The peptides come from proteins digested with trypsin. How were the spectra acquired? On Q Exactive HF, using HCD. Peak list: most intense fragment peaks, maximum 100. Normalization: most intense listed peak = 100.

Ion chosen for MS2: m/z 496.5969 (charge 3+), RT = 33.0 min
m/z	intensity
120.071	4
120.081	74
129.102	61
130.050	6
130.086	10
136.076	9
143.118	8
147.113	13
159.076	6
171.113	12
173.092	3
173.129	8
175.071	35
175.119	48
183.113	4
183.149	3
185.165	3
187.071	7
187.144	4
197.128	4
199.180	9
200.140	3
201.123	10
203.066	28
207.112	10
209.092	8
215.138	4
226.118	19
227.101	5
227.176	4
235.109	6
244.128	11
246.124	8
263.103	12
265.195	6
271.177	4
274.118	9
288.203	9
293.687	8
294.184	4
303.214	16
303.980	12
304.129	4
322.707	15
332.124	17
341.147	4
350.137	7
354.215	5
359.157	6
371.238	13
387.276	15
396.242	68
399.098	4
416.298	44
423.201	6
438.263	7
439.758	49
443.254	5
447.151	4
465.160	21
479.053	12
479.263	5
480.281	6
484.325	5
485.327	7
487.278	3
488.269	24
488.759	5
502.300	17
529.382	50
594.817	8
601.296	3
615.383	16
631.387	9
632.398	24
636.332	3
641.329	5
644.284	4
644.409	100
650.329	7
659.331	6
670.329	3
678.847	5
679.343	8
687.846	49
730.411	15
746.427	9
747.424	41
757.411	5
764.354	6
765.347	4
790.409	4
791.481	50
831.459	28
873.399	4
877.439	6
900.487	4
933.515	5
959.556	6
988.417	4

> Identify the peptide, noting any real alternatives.
LGENDKTDLDVIR, probability 0.99

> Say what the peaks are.
a2 at 143.118; b2 at 171.113; y1 at 175.119; y2-NH3 at 271.177; y2 at 288.203; y3 at 387.276; y8++ at 480.281; y4 at 502.300; y10++ at 594.817; y5 at 615.383; y11-H2O++ at 650.329; y11++ at 659.331; y12-H2O++ at 678.847; y12-NH3++ at 679.343; y12++ at 687.846; y6 at 730.411; y7 at 831.459; b8 at 873.399; y8 at 959.556
Looks chimeric with: DSFDIIKR, charge 2, m/z 497.27; its peaks: b2 at 203.066; y2 at 303.214; b3 at 350.137; y3 at 416.298; b4 at 465.160; y4 at 529.382; y5 at 644.409; y6 at 791.481